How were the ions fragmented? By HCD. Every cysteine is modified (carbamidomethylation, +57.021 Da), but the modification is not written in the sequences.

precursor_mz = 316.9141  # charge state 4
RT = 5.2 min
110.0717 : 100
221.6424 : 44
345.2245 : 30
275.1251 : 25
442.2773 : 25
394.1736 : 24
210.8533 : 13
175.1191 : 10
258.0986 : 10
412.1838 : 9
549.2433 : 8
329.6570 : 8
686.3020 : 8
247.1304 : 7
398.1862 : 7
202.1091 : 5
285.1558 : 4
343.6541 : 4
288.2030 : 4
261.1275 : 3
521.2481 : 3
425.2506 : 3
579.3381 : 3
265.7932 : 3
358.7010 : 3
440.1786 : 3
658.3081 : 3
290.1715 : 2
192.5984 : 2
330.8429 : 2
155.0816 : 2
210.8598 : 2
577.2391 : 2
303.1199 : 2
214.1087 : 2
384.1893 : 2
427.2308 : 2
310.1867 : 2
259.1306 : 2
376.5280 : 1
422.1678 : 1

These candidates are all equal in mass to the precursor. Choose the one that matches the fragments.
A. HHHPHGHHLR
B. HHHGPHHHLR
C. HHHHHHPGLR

Answer: C (HHHHHHPGLR). Matches among the b and y ions: 8 for A, 8 for B and 17 for C.

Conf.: secure, 99%
Fragment matches: 110.0717 is immonium H, 155.0816 is internal PG, 175.1191 is y(1), 221.6424 is y(4)(2+), 247.1304 is a(2), 275.1251 is b(2), 285.1558 is y(7)(3+), 288.2030 is y(2), 290.1715 is y(5)(2+), 330.8429 is y(8)(3+), 343.6541 is b(5)(2+), 345.2245 is y(3), 358.7010 is y(6)(2+), 376.5280 is y(9)(3+), 384.1893 is a(3), 394.1736 is b(3)-18, 412.1838 is b(3), 425.2506 is y(4)-17, 427.2308 is y(7)(2+), 442.2773 is y(4), 521.2481 is a(4), 549.2433 is b(4), 579.3381 is y(5), 658.3081 is a(5), 686.3020 is b(5)